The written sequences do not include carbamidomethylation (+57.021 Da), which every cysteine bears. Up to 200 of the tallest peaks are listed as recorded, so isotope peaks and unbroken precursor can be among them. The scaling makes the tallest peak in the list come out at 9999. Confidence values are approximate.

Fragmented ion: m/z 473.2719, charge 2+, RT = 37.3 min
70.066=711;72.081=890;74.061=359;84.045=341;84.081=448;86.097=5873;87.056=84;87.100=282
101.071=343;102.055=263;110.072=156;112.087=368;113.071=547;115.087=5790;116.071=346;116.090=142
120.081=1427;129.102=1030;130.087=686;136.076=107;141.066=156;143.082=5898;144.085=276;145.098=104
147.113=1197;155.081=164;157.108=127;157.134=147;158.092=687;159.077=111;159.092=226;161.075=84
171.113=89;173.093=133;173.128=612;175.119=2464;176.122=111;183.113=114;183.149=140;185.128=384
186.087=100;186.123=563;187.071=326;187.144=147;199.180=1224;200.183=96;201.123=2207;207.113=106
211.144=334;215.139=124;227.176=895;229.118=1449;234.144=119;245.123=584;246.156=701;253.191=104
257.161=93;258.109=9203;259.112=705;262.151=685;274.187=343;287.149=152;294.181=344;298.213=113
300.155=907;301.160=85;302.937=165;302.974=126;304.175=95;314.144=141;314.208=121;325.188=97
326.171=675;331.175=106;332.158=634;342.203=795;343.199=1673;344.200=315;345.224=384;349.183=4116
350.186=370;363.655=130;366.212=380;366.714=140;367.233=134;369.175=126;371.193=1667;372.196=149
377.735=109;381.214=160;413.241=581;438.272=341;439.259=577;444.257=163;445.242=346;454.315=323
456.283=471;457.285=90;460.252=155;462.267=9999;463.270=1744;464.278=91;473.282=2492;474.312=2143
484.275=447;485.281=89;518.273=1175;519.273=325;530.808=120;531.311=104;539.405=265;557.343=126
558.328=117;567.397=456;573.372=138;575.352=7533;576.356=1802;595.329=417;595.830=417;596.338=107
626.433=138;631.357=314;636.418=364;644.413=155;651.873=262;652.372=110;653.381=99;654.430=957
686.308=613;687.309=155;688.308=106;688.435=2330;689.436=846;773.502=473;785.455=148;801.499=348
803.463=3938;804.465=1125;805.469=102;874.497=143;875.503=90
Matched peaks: 175.119 is y1 +R; 262.151 is y2 +S; 349.183 is y3 +S; 462.267 is y4 +L; 575.352 is y5 +L; 688.435 is y6 +L; 803.463 is y7 +D; 874.497 is y8 +A; 143.082 is b2 +AA; 258.109 is b3 +D; 371.193 is b4 +L; 484.275 is b5 +L; 157.108 is y1-H2O; 158.092 is y1-NH3; 245.123 is y2-NH3; 331.175 is y3-H2O; 332.158 is y3-NH3; 444.257 is y4-H2O; 445.242 is y4-NH3; 557.343 is y5-H2O; 558.328 is y5-NH3; 785.455 is y7-H2O; 115.087 is a2; 343.199 is a4; 456.283 is a5; 159.077 is int(AD-CO); 173.128 is int(LS-CO); 183.113 is int(LS-H2O); 187.071 is int(AD); 199.180 is int(LL-CO); 201.123 is int(LS); 227.176 is int(LL); 229.118 is int(DL); 300.155 is int(ADL); 314.208 is int(LLS); 342.203 is int(DLL); 413.241 is int(ADLL); 86.097 is imm L/I; 112.087 is imm R-NH3; 87.100 is imm L/I isotope; 116.090 is a2 isotope; 144.085 is b2 isotope; 176.122 is y1 isotope; 200.183 is int(LL-CO) isotope; 259.112 is b3 isotope; 301.160 is int(ADL) isotope; 344.200 is a4 isotope; 350.186 is y3 isotope; 372.196 is b4 isotope; 457.285 is a5 isotope; 463.270 is y4 isotope; 464.278 is y4 2nd isotope; 485.281 is b5 isotope; 576.356 is y5 isotope; 689.436 is y6 isotope; 804.465 is y7 isotope; 805.469 is y7 2nd isotope; 875.503 is y8 isotope
Matches:
1. AADLLLSSR: almost certain
Share of listed intensity explained: 73%
Cleavages seen: 8 of 8
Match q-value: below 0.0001
Protein's organism: Frankia alni
Residues the ladder does not order: none

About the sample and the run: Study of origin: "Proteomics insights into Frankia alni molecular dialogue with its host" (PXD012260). Sampled organism(s): Frankia alni ACN14a. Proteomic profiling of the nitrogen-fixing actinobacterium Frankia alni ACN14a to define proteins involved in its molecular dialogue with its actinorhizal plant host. Experimental condition: strain: ACN14a. Enzyme used for proteolysis: trypsin. Tandem mass spectra were obtained on Q Exactive.